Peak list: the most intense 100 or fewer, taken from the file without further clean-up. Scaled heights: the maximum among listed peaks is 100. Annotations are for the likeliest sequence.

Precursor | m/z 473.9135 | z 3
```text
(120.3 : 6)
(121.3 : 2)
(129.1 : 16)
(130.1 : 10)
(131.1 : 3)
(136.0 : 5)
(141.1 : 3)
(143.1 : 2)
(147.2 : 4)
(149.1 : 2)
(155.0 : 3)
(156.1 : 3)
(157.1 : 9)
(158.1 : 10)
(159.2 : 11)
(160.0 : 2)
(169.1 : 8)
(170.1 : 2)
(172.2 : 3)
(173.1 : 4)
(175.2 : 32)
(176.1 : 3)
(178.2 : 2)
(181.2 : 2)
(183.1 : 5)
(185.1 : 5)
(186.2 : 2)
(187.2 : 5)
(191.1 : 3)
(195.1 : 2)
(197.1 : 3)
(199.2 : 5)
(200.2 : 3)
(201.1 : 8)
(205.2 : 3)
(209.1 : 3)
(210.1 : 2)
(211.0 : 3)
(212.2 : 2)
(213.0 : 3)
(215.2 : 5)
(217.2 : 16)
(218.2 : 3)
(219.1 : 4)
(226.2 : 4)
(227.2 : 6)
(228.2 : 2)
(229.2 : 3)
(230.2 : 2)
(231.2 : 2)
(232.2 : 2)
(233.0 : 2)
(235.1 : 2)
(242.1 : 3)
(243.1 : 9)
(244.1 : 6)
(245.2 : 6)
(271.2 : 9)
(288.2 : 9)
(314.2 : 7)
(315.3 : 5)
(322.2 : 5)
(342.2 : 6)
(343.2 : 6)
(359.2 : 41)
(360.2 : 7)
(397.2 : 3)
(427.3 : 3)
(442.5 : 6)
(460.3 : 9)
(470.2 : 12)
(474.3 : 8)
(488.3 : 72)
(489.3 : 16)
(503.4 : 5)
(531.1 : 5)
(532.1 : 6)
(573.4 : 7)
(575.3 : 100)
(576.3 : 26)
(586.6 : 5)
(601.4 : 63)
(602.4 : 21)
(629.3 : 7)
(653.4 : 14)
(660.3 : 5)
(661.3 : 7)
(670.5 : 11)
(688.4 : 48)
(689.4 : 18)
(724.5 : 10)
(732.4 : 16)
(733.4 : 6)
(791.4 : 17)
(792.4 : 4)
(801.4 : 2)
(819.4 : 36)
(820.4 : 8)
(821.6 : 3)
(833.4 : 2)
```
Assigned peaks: 175.2 is y1+; 488.3 is y4+; 601.4 is y5+; 732.4 is y6+; 460.3 is b4+; 575.3 is b5+; 688.4 is b6+; 819.4 is b7+; 157.1 is y1-H2O+; 158.1 is y1-NH3+; 271.2 is y2-NH3+; 226.2 is b2-H2O+; 227.2 is b2-NH3+; 288.2 is y2+ or b5++; 359.2 is y3+ or b3+; 489.3 is y4+ iso1; 576.3 is b5+ iso1; 602.4 is y5+ iso1; 689.4 is b6+ iso1; 733.4 is y6+ iso1; 820.4 is b7+ iso1
Proposed sequence: SRDTDLMIEAIR
Conf.: near certain, 99%
Calculated monoisotopic mass: 1418.7188 Da; Error: -0.1 ppm; Matched intensity: 58%; Taxon: Mycolicibacterium smegmatis; Order not shown by the fragments: S1-T4, E9-I11

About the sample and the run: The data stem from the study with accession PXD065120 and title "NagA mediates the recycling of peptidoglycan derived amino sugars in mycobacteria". In terms of species, the sample is from Mycolicibacterium smegmatis. The sample: material: whole cells; medium: Middlebrook 7H9; time: mid-exponential phase (OD600 0.8); genotype: wild type. The digesting enzyme was trypsin. Measured on Orbitrap Fusion. Fragment tolerance: 0.5 m/z.